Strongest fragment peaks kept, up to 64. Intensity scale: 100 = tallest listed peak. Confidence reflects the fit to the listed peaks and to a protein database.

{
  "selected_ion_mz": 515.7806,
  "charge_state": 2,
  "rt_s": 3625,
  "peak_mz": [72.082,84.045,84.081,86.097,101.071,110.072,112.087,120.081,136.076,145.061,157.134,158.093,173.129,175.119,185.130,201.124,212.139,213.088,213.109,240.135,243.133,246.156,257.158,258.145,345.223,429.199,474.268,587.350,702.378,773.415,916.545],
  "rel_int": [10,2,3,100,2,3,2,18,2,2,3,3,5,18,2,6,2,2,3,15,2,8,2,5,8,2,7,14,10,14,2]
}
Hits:
1. GSLADLEAVR (confidence 0.99)
Modifications: none | Calculated mass: 1029.5455 Da | Intensity explained: 84% | Cleavages seen: 7 of 9 | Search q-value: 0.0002 | Order not shown by the fragments: G1-S2, A8-V9
Peak identities:
ion	m/z
V immonium	72.08
E-H2O immonium	84.05
L/I immonium	86.10
R-NH3 immonium	112.09
b2	145.06
internal-LA-CO	157.13
y1-NH3	158.09
internal-SL-CO	173.13
y1	175.12
internal-LA	185.13
internal-SL	201.12
b3-H2O	240.14
internal-LE	243.13
y2-NH3	257.16
b3	258.15
y3	345.22
internal-ADLE	429.20
y4	474.27
y5	587.35
y6	702.38
y7	773.42

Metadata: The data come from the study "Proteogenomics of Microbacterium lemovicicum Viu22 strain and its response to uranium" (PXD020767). Sample organism: Microbacterium sp. LEw-1055. Recorded for this sample: strain: Viu22. Digestion protease: trypsin. For these measurements the instrument was Q Exactive HF.